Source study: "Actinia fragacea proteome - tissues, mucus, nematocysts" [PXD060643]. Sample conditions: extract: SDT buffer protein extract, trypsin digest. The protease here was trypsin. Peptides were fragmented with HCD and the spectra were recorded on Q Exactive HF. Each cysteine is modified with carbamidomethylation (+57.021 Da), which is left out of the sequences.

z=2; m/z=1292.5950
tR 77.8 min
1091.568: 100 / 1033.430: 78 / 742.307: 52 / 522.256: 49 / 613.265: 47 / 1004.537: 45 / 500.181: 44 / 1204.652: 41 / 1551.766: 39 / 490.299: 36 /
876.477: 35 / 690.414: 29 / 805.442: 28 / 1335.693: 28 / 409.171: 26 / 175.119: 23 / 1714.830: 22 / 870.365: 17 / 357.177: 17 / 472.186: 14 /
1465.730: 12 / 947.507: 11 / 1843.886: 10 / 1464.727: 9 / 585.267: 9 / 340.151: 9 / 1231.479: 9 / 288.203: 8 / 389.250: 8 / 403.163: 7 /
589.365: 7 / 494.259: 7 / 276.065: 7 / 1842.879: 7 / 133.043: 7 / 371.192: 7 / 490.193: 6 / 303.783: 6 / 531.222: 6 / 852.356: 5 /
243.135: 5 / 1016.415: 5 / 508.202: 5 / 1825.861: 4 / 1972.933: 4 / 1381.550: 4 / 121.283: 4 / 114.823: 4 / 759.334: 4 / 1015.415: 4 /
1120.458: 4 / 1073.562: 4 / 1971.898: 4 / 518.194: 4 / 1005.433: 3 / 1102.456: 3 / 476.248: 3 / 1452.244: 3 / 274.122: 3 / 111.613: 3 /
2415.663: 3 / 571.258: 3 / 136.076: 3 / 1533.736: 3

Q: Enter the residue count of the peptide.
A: Peptide length = 23 residues.

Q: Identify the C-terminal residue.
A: R, arginine.

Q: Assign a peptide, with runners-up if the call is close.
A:
1. (pyro)-QIDCLEQYSEMISGAADTVTTLR, strong

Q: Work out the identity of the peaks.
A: {"immonium C(cam)": 133.043, "immonium Y": 136.076, "y1": 175.119, "internal LE": 243.135, "internal CL": 274.122, "internal DC": 276.065, "y2": 288.203, "b3": 340.151, "internal LEQ": 371.192, "y3": 389.250, "internal CLE": 403.163, "a4": 472.186, "y4": 490.299, "b4": 500.181, "internal EQYS": 508.202, "internal DCLE": 518.194, "internal CLEQ": 531.222, "a5": 585.267, "y5": 589.365, "b5": 613.265, "y6": 690.414, "b6": 742.307, "y7": 805.442, "b7-18": 852.356, "b7": 870.365, "y8": 876.477, "y9": 947.507, "y10": 1004.537, "a8": 1005.433, "b8-18": 1015.415, "b8-18 isotope": 1016.415, "b8": 1033.430, "y11-18": 1073.562, "y11": 1091.568, "b9-18": 1102.456, "b9": 1120.458, "y12": 1204.652, "y13": 1335.693, "y14": 1464.727, "y14 isotope": 1465.730, "y15": 1551.766, "y16": 1714.830, "y17-17": 1825.861, "y17": 1842.879, "y17 isotope": 1843.886}

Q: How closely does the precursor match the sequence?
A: That is an error of -3.0 ppm, since the calculated m/z is 1292.5989.